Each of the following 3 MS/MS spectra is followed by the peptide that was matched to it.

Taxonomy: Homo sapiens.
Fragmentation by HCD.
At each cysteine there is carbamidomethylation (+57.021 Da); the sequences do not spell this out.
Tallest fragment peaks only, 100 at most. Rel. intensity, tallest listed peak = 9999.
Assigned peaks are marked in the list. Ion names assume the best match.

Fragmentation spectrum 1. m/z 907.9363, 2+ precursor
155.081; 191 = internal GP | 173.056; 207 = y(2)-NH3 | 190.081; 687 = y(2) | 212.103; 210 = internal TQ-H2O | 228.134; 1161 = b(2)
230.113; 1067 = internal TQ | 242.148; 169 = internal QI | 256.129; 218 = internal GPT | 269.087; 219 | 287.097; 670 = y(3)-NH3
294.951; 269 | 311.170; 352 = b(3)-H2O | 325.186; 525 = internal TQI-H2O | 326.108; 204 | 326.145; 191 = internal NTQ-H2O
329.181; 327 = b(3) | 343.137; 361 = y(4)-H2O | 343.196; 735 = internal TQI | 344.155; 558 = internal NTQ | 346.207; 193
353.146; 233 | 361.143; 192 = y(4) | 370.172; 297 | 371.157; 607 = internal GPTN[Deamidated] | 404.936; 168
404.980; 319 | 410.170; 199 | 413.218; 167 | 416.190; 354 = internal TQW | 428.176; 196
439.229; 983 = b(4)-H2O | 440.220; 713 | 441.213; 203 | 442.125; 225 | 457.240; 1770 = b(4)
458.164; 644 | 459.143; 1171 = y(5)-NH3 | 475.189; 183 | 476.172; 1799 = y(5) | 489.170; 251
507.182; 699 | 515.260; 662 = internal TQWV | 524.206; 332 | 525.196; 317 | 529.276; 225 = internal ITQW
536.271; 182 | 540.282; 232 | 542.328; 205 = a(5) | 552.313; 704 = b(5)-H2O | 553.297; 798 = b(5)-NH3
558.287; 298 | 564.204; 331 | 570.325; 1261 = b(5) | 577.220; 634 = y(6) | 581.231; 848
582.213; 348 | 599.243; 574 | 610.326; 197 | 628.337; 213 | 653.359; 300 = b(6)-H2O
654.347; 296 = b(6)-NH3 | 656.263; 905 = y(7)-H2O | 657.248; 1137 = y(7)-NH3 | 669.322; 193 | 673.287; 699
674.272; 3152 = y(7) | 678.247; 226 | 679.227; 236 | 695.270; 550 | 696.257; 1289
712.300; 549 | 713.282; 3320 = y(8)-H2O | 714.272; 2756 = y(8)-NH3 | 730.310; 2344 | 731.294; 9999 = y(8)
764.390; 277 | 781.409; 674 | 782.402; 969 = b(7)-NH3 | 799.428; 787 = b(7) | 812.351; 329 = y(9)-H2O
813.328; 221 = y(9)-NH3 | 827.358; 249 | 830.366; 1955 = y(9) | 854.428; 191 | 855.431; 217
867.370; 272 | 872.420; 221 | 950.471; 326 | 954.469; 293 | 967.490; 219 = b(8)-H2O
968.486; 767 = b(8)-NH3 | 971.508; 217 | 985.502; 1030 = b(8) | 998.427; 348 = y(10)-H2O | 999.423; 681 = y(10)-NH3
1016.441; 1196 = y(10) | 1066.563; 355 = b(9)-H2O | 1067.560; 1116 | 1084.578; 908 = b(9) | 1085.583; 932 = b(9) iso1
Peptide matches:
#1 LNTQITQWVGPTN[Deamidated]GNGN, probability 0.90
#2 LNTQITQWVGPTNGN[Deamidated]GN, probability 0.05
The site of the modification is ambiguous.
PTMs: deamidation on N13
Elemental formula: C77H119N23O28
Explained intensity: 73%
Protein's organism: Homo sapiens
Residues whose order the peaks leave open: L1-N2, T6-Q7, G14-N15, G16-N17

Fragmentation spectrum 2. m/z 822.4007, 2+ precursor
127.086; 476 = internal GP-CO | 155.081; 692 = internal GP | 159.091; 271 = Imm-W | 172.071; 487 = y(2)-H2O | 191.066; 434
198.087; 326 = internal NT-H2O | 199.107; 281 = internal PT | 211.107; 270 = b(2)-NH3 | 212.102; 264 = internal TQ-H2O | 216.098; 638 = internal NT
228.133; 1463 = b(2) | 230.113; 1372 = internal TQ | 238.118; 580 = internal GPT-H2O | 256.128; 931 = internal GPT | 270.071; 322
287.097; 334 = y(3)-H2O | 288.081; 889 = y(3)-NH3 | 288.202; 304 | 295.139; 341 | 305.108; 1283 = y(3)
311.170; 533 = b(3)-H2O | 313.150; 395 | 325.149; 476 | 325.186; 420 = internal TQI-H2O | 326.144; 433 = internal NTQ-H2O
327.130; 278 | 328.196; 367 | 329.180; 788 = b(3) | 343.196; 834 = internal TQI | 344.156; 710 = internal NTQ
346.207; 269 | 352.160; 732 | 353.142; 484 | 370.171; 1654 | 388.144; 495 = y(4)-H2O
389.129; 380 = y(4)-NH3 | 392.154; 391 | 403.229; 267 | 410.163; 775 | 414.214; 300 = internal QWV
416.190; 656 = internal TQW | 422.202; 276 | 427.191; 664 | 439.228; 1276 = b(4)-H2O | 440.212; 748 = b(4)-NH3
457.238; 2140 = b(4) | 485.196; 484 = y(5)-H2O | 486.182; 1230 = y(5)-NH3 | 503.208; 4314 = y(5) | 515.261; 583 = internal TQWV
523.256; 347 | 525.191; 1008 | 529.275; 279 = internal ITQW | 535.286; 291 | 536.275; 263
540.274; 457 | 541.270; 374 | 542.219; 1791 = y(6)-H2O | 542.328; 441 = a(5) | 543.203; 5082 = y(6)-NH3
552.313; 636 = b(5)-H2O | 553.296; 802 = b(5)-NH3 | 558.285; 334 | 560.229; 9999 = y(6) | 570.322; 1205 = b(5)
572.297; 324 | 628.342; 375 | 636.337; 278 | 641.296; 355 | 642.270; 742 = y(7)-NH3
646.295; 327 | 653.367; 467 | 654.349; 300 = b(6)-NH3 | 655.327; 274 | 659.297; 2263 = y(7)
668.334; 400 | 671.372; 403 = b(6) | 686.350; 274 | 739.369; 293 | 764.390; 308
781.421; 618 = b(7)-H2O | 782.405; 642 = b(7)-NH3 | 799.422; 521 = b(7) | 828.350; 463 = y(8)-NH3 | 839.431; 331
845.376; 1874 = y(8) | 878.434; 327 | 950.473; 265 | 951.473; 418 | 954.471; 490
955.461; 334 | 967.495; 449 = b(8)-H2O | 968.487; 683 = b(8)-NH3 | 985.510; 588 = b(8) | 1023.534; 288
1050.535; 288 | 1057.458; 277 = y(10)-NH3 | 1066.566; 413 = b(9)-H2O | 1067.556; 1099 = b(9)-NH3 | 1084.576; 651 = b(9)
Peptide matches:
#1 LNTQITQWVGPTN[Deamidated]GN, probability 0.95
PTMs: deamidation on N13
Elemental formula: C71H110N20O25
Explained intensity: 77%
Protein's organism: Homo sapiens
Residues whose order the peaks leave open: L1-N2, P11-T12, N13-N15

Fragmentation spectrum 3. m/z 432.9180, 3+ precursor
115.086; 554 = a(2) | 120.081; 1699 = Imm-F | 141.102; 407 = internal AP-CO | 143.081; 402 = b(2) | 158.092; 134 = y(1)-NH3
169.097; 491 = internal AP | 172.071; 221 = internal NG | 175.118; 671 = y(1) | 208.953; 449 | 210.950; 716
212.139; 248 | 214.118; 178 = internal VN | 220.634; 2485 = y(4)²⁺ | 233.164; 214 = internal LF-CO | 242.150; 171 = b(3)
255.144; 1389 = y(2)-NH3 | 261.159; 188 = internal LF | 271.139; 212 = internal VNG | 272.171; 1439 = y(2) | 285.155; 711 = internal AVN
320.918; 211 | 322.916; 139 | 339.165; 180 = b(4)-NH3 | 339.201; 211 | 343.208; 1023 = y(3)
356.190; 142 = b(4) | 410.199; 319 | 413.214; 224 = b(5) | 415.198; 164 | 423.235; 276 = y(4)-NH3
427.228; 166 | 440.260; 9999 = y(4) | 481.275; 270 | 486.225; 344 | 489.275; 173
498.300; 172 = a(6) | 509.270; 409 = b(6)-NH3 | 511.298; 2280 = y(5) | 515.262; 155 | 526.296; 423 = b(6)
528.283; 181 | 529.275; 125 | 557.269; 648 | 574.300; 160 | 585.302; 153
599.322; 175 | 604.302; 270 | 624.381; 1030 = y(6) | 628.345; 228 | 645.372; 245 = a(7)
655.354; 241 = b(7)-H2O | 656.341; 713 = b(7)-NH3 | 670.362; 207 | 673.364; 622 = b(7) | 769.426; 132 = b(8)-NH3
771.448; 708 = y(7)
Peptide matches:
#1 AAVNGLFLAPAPR, probability 0.99
PTMs: none
Elemental formula: C60H97N17O15
Explained intensity: 84%
Protein's organism: Homo sapiens
Residues whose order the peaks leave open: none